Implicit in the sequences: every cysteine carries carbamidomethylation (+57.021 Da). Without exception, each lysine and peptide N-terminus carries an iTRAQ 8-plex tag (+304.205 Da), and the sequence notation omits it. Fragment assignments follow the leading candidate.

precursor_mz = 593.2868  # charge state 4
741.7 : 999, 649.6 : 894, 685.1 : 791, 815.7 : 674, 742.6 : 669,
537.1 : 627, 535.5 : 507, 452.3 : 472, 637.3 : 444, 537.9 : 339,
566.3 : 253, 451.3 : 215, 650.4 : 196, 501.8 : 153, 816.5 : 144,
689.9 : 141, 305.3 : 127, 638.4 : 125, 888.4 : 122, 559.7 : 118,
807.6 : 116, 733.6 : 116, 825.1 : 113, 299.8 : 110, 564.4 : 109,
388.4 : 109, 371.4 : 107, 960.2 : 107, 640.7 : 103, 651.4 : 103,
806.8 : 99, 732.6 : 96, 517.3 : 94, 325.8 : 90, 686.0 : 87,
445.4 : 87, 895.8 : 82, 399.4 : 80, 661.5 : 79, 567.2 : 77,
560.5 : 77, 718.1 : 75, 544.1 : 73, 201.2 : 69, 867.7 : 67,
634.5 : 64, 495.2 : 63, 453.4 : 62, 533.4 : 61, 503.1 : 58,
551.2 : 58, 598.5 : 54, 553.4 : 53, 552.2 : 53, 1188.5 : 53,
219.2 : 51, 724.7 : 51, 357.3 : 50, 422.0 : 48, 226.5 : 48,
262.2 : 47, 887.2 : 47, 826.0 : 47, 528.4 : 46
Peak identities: y3 = 451.3 | y4 = 566.3 | y5 = 637.3 | y6 2+ = 535.5 | y8 2+ = 649.6 | y9 2+ = 685.1 | y10 2+ = 741.7 | y11 2+ = 815.7 | y12 2+ = 895.8 | y13 2+ = 960.2 | b1 = 452.3 | b3 2+ = 371.4 | b4 = 888.4 | b5 2+ = 501.8 | b7 = 1188.5 | b9 2+ = 867.7 | a2 = 553.4 | b1 iso1 = 453.4 | y4 iso1 = 567.2 | y5 iso1 = 638.4
Best candidate: M[+15.9949]ECFNADLKADM[+15.9949]ER (secure)
PTMs: oxidation on M1 and oxidation on M12; Molecular formula: C84[13C]14H160N26[15N]2O33S3; Precursor error: -4.0 ppm; Bond coverage: 11 of 13; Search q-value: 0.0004; Source protein: Sorting nexin-30 (Snx30, A0A0G2JUF2); Residues: 379-392; Neutral mass: 2369.118 Da; Residues the ladder does not order: M12-R14

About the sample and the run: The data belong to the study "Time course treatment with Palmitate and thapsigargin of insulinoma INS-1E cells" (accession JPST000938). The specimen is from Rattus rattus. Conditions of this sample: material: INS-1E insulinoma cells; strain: INS-1E. Peptides were produced with trypsin as the protease. Mass spectrometer: LTQ Orbitrap Velos. Fragmentation method: CID. Fragments were measured at unit resolution, so match them within 0.5 m/z.